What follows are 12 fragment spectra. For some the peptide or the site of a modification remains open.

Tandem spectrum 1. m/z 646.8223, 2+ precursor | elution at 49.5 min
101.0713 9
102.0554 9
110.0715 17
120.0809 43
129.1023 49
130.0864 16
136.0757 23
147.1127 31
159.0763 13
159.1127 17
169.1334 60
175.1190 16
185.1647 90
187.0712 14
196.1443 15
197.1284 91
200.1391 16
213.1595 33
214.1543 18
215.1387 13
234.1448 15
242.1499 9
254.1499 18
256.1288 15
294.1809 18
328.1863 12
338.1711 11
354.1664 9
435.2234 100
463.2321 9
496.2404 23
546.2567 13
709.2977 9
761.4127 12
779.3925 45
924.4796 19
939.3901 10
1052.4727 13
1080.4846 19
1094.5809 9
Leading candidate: LVDADPSVFDSK
Conf.: firm, 99%
Other possibilities: none
Calculated monoisotopic mass: 1291.6296 Da | Precursor error: +0.3 ppm | Cleavages seen: 6 of 11
Peak identities:
120.0809,F immonium
129.1023,y1-H2O
130.0864,y1-NH3
147.1127,y1
185.1647,a2
213.1595,b2
234.1448,y2
328.1863,b3
496.2404,y4
546.2567,internal PSVFD
779.3925,y7
1080.4846,y10

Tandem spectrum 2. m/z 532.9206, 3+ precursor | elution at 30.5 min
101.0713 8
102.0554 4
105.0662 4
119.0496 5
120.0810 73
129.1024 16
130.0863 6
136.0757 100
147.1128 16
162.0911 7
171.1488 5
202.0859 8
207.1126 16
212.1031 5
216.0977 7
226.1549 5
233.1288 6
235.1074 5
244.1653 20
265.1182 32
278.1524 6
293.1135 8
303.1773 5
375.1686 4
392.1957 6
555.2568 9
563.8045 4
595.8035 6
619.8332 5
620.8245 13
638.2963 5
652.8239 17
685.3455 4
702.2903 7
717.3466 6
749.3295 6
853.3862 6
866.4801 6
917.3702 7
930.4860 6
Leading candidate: YEGGPYGQRPM[+15.9949]TPK
Conf.: good, 90%
Other possibilities: none
Calculated monoisotopic mass: 1595.7402 Da | Precursor error: -0.2 ppm | Cleavages seen: 6 of 13
Peak identities:
101.0713,Q immonium
102.0554,E immonium
129.1024,y1-H2O
130.0863,y1-NH3
136.0757,Y immonium
147.1128,y1
212.1031,internal GGP
226.1549,y2-H2O
244.1653,y2
265.1182,a2
293.1135,b2
375.1686,internal GGPY
563.8045,y10-CH4SO^2
595.8035,y10^2
620.8245,y12-CH4SO^2
652.8239,y12^2
685.3455,y13-CH4SO^2
717.3466,y13^2
866.4801,y8-CH4SO
930.4860,y8

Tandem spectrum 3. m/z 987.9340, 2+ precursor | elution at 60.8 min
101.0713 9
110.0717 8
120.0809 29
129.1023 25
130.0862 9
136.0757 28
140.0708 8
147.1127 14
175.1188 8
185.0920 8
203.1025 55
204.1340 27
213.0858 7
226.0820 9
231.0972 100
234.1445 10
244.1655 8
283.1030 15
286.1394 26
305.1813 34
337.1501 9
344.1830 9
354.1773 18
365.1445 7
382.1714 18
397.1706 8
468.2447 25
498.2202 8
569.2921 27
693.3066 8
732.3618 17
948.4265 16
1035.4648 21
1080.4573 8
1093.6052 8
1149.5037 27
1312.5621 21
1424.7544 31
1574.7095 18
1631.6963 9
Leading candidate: TELGDFYNSSEYTYTGK
Conf.: firm, 99%
Other possibilities: none
Calculated monoisotopic mass: 1973.8531 Da | Precursor error: +0.2 ppm | Cleavages seen: 12 of 16
Peak identities:
120.0809,F immonium
129.1023,y1-H2O
130.0862,y1-NH3
136.0757,Y immonium
147.1127,y1
203.1025,a2
204.1340,y2
213.0858,b2-H2O
231.0972,b2
286.1394,internal LGD
305.1813,y3
344.1830,b3
365.1445,internal YNS
468.2447,y4
498.2202,b5-H2O
569.2921,y5
732.3618,y6
948.4265,y8
1035.4648,y9
1149.5037,y10
1312.5621,y11
1631.6963,y14

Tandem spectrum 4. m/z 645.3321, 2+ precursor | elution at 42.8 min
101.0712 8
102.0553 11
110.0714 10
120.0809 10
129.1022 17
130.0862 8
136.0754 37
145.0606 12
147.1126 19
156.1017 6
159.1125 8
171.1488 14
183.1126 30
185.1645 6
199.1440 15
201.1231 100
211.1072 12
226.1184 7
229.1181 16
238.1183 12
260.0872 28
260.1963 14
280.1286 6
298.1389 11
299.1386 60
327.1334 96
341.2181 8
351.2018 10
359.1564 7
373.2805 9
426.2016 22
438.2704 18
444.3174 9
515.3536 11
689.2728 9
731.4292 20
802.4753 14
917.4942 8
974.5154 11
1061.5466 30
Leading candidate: EVSGDASEAALLK
Conf.: firm, 99%
Other possibilities: none
Calculated monoisotopic mass: 1288.6511 Da | Precursor error: -1.1 ppm | Cleavages seen: 9 of 12
Peak identities:
102.0553,a1
129.1022,y1-H2O
130.0862,y1-NH3
147.1126,y1
201.1231,a2
211.1072,b2-H2O
229.1181,b2
260.0872,internal SGD
260.1963,y2
298.1389,b3-H2O
359.1564,internal VSGD
373.2805,y3
444.3174,y4
515.3536,y5
731.4292,y7
917.4942,y9
974.5154,y10
1061.5466,y11

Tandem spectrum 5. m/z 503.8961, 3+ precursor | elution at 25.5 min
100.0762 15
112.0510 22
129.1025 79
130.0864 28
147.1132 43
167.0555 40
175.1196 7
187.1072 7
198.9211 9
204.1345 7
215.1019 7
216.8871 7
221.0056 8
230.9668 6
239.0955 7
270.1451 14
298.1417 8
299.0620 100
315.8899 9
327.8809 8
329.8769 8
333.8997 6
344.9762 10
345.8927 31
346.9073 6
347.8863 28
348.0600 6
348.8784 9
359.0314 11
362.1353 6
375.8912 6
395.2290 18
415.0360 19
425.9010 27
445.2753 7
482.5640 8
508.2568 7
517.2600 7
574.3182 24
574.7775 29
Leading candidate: M[+15.9949]DVDEDSKEGAAVK
Conf.: good, 90%
Other possibilities: none
Calculated monoisotopic mass: 1508.6665 Da | Precursor error: +0.0 ppm | Cleavages seen: 6 of 13
Peak identities:
129.1025,y1-H2O
130.0864,y1-NH3
147.1132,y1
298.1417,b3-CH4SO
362.1353,b3
395.2290,y8^2
445.2753,y5
482.5640,prec-CH4SO^3
508.2568,y10-H2O^2
517.2600,y10^2
574.3182,y6
574.7775,y11^2

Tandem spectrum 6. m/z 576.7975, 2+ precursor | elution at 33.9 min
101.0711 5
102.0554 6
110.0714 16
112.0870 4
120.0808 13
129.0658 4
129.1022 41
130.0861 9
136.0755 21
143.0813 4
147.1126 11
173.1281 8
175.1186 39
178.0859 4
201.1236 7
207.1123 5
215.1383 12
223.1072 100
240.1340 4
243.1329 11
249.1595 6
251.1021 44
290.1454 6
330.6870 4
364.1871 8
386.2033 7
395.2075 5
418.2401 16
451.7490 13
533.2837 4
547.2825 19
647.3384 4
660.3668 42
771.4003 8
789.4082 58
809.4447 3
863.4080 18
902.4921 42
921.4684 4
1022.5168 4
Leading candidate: SYIELEKDR
Conf.: firm, 99%
Other possibilities: none
Calculated monoisotopic mass: 1151.5823 Da | Precursor error: -1.6 ppm | Cleavages seen: 8 of 8
Peak identities:
102.0554,E immonium
112.0870,R-NH3 immonium
136.0755,Y immonium
175.1186,y1
215.1383,internal IE-CO
223.1072,a2
243.1329,internal IE
251.1021,b2
290.1454,y2
330.6870,y5^2
364.1871,b3
386.2033,y6-H2O^2
395.2075,y6^2
418.2401,y3
451.7490,y7^2
533.2837,y8^2
547.2825,y4
660.3668,y5
771.4003,y6-H2O
789.4082,y6
902.4921,y7

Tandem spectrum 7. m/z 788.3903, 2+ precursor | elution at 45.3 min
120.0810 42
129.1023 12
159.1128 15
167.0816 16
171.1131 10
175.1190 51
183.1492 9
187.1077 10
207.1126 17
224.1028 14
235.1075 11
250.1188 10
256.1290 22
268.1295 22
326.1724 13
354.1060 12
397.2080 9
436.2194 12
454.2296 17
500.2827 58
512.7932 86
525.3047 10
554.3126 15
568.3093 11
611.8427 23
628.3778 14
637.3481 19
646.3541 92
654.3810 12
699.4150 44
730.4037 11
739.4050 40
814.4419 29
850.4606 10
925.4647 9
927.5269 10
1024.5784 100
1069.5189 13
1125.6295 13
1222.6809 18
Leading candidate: M[+15.9949]PVEAEELNTTGIR
Conf.: tentative, 55%
Other possibilities: SFADRSSNIRHER as its M+1 isotope (speculative, 5%)
More than one sequence is compatible with the scan.
Peak identities (top candidate):
175.1190,y1

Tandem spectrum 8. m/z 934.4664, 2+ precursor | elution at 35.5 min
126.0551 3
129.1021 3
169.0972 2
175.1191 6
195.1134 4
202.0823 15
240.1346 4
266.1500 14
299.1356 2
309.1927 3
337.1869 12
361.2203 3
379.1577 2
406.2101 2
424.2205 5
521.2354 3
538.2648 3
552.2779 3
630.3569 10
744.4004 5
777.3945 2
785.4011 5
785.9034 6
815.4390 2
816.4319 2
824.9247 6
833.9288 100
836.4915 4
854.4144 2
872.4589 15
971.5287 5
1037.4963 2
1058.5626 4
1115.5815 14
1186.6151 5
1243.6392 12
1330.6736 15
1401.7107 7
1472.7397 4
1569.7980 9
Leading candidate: SNPPAASGAGSVGANPTASVR
Conf.: firm, 99%
Other possibilities: none
Calculated monoisotopic mass: 1866.9184 Da | Precursor error: -0.1 ppm | Cleavages seen: 16 of 20
Peak identities:
169.0972,internal PA
175.1191,y1
195.1134,internal PP
202.0823,b2
240.1346,internal PAA
266.1500,internal PPA
299.1356,b3
337.1869,internal PPAA
361.2203,y3
379.1577,b4-NH3
424.2205,internal PPAAS
521.2354,b6-NH3
538.2648,b6
630.3569,y6
744.4004,y7
785.4011,y18^2
785.9034,y18^2 M+1
815.4390,y8
824.9247,y19-H2O^2
833.9288,y19^2
872.4589,y9
971.5287,y10
1058.5626,y11
1115.5815,y12
1186.6151,y13
1243.6392,y14
1330.6736,y15
1401.7107,y16
1472.7397,y17
1569.7980,y18

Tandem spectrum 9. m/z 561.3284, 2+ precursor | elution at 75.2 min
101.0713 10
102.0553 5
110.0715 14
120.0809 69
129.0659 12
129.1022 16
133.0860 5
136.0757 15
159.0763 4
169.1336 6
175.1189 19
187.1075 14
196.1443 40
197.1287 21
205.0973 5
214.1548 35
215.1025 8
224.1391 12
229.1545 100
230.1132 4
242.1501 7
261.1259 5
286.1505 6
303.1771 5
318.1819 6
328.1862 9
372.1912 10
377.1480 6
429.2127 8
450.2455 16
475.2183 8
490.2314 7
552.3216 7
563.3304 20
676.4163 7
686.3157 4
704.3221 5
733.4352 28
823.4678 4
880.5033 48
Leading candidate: QIFGLLFQR
Conf.: firm, 99%
Other possibilities: none
Calculated monoisotopic mass: 1120.6393 Da | Precursor error: +2.6 ppm | Cleavages seen: 7 of 8
Peak identities:
101.0713,a1
120.0809,F immonium
175.1189,y1
205.0973,internal FG
214.1548,a2
224.1391,b2-H2O
242.1501,b2
286.1505,y2-NH3
303.1771,y2
318.1819,internal IFG
372.1912,b3-NH3
429.2127,b4-NH3
450.2455,y3
552.3216,prec-H2O^2
563.3304,y4
676.4163,y5
733.4352,y6
880.5033,y7

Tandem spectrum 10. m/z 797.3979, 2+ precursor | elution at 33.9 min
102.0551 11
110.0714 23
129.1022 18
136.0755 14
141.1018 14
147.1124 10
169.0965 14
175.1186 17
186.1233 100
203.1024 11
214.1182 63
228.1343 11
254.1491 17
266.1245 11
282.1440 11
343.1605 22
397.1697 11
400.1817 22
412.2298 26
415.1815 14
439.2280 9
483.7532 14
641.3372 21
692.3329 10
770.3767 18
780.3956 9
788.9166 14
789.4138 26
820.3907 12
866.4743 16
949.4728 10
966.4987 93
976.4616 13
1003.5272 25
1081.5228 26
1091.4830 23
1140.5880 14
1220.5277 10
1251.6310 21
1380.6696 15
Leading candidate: NVEGLDPVETQHQK
Conf.: firm, 99%
Other possibilities: none
Calculated monoisotopic mass: 1592.7794 Da | Precursor error: +1.1 ppm | Cleavages seen: 9 of 13
Peak identities:
102.0551,E immonium
110.0714,H immonium
129.1022,y1-H2O
147.1124,y1
186.1233,a2
214.1182,b2
266.1245,internal QH
343.1605,b3
400.1817,b4
412.2298,y3
415.1815,internal EGLD
483.7532,y8^2
641.3372,y5
692.3329,internal PVETQH
770.3767,y6
949.4728,y8-NH3
966.4987,y8
1081.5228,y9
1251.6310,y11
1380.6696,y12

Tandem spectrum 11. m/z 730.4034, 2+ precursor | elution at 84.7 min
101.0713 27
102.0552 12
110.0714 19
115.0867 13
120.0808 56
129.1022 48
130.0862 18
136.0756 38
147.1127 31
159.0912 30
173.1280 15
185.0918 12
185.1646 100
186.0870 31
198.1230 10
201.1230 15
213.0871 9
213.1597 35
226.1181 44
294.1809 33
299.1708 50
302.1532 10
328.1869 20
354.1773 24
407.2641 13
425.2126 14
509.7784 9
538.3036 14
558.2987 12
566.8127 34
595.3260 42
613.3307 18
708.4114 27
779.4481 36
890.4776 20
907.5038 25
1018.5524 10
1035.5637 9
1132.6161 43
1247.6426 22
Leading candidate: IVDPQQALGMLFK
Conf.: firm, 99%
Other possibilities: none
Calculated monoisotopic mass: 1458.7905 Da | Precursor error: +1.2 ppm | Cleavages seen: 11 of 12
Peak identities:
101.0713,Q immonium
120.0808,F immonium
129.1022,y1-H2O
130.0862,y1-NH3
147.1127,y1
185.0918,internal DP-CO
185.1646,a2
198.1230,internal PQ-CO
213.0871,internal DP
213.1597,b2
226.1181,internal PQ
294.1809,y2
302.1532,internal LGM
328.1869,b3
354.1773,internal PQQ
407.2641,y3
425.2126,internal PQQA
538.3036,y4
558.2987,y10-NH3^2
566.8127,y10^2
595.3260,y5
708.4114,y6
779.4481,y7
890.4776,y8-NH3
907.5038,y8
1035.5637,y9
1132.6161,y10
1247.6426,y11

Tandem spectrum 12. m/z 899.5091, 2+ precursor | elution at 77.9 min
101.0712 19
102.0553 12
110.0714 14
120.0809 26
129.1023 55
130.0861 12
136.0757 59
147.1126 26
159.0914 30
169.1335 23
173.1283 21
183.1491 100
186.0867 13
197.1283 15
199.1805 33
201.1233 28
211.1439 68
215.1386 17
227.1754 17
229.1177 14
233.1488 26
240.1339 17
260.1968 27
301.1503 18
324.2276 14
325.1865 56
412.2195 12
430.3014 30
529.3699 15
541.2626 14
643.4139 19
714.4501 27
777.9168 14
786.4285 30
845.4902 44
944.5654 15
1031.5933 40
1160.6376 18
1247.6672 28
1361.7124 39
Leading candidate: LLPLNSESVMANVGILK
Conf.: firm, 99%
Other possibilities: none
Calculated monoisotopic mass: 1797.0070 Da | Precursor error: -1.9 ppm | Cleavages seen: 14 of 16
Peak identities:
102.0553,E immonium
129.1023,y1-H2O
130.0861,y1-NH3
147.1126,y1
183.1491,internal LP-CO
186.0867,internal AN
199.1805,a2
211.1439,internal LP
227.1754,b2
260.1968,y2
324.2276,b3
325.1865,internal PLN
412.2195,internal PLNS
430.3014,y4
529.3699,y5
541.2626,internal PLNSE
643.4139,y6
714.4501,y7
777.9168,y15-NH3^2
786.4285,y15^2
845.4902,y8
944.5654,y9
1031.5933,y10
1160.6376,y11
1247.6672,y12
1361.7124,y13

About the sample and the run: Species sampled: Drosophila melanogaster. Enzyme: trypsin. For these measurements the instrument was Q Exactive and fragmentation was done by HCD.